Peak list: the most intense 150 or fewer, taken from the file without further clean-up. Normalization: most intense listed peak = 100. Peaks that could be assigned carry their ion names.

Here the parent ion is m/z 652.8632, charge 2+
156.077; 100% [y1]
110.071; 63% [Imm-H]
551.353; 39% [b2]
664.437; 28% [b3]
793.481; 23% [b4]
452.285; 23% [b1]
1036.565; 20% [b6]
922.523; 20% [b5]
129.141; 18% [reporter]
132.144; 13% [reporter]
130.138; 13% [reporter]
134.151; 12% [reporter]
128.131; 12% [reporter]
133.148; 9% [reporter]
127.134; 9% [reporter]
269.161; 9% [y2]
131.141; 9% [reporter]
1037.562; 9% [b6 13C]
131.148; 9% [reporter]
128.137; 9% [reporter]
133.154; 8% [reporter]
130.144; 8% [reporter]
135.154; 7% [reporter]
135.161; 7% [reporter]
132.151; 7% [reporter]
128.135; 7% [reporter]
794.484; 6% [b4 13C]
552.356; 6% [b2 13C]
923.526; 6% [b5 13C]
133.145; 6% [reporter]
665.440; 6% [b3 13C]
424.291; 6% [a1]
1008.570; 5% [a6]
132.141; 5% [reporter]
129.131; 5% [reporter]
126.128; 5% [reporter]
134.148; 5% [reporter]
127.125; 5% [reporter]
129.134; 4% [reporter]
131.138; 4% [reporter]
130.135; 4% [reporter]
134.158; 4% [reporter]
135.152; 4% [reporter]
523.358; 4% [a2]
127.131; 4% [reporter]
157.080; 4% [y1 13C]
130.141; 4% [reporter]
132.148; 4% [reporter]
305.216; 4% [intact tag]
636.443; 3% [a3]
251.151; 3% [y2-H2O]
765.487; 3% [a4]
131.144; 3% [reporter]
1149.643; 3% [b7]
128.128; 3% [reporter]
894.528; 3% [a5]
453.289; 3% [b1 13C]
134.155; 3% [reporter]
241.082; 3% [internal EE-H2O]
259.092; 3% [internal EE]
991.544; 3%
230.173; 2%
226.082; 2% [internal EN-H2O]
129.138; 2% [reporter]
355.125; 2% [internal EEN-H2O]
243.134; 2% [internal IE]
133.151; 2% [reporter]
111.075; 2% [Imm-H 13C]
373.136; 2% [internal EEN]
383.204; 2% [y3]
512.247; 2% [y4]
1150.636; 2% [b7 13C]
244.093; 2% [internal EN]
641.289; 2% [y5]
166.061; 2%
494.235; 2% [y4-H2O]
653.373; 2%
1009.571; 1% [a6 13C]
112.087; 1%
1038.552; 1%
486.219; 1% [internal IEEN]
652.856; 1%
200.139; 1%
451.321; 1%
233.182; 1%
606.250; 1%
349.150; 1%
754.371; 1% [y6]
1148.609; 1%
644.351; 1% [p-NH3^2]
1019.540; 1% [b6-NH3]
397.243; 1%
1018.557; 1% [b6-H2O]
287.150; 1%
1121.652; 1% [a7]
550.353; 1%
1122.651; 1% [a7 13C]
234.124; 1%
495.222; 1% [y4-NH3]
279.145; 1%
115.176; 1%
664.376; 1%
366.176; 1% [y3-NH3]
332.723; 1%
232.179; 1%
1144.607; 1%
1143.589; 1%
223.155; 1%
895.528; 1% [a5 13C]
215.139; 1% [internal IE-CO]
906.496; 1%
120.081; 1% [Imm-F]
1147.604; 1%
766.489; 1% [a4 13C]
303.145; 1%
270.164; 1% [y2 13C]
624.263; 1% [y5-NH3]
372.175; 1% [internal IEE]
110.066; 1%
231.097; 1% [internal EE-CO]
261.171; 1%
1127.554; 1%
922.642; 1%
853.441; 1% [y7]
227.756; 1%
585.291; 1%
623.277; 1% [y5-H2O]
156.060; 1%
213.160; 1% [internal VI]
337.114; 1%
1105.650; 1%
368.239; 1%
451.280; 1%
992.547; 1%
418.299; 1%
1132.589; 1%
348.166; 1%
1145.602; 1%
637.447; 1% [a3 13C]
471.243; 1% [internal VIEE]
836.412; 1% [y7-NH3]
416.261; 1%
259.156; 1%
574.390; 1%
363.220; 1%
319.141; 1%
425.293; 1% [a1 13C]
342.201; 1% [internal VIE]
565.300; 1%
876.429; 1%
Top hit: [TMTpro]-FVIEENLH
ID confidence: 0.99
Modifications: a TMTpro tag on the N-terminus
Elemental formula: C54[13C]7H94N12[15N]2O17
Precursor error: +1.7 ppm
Intensity explained: 94%
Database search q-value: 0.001
From protein: Nuclear cap-binding protein subunit 1 (NCBP1, Q09161)
Protein positions: 312-319
Neutral mass: 1303.712 Da
Specificity: one end was not made by the enzyme
Residues whose order the peaks leave open: none

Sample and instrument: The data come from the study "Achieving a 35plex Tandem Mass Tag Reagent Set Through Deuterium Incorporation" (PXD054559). The sample analysed here came from Homo sapiens. The sample: material: cells. Protein cleavage by trypsin. Fragmentation method: HCD.